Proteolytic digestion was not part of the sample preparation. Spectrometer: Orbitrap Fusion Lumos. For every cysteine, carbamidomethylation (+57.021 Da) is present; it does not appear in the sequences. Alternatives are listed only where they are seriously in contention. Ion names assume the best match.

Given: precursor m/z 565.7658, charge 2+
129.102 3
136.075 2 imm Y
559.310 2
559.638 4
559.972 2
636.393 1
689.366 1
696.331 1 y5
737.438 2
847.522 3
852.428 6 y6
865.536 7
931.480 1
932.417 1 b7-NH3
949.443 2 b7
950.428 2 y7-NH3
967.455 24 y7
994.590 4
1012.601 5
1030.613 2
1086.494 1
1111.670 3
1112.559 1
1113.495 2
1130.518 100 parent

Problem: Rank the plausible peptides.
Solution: YDREQTRY - very high